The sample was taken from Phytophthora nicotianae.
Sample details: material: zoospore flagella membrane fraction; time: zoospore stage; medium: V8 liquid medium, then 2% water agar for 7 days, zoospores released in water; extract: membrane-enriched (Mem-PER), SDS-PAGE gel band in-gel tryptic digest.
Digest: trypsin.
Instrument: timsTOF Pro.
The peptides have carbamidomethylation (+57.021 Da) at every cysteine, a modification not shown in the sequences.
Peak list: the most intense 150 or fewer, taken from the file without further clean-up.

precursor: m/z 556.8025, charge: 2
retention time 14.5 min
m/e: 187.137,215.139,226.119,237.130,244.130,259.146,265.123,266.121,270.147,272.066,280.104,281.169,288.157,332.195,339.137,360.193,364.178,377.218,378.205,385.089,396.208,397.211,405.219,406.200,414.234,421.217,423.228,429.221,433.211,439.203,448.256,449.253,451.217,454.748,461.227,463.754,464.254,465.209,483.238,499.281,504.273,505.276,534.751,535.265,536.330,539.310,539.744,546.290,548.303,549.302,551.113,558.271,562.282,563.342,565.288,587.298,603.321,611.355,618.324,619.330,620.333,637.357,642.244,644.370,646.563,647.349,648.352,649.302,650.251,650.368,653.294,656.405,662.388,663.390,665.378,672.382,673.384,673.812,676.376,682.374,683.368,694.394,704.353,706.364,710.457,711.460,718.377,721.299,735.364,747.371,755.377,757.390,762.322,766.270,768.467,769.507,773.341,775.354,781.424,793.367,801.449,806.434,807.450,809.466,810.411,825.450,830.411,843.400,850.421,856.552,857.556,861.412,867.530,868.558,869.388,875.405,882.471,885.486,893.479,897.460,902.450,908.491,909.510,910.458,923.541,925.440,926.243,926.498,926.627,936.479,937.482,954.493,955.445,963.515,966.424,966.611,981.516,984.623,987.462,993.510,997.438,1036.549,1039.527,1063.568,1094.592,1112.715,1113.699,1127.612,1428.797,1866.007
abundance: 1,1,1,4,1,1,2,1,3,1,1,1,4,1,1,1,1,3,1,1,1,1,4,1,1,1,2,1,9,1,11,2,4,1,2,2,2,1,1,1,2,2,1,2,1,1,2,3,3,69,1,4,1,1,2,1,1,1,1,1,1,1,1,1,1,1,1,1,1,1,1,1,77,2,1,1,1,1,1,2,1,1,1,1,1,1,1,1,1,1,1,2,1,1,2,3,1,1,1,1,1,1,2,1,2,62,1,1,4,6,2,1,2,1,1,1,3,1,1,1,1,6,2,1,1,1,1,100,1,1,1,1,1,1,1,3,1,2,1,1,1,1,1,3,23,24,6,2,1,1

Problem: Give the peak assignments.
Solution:
377.218: y3
448.256: y4
549.302: y5
662.388: y6
825.450: y7
926.498: y8
463.754: y8++
288.157: b3
451.217: b4
360.193: y3-NH3
644.370: y6-H2O
908.491: y8-H2O
454.748: y8-H2O++
270.147: b3-H2O
433.211: b4-H2O
546.290: b5-H2O
647.349: b6-H2O
718.377: b7-H2O
423.228: a4
215.139: int IT
378.205: int TYI
648.352: b6-H2O isotope
663.390: y6 isotope

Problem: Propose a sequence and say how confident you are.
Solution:
1. SVTYITATTR - confident

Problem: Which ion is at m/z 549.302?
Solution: The ion observed at m/z 549.302 is y5. It represents the last 5 residues (TATTR), charge 1+.

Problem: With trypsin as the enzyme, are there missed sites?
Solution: None.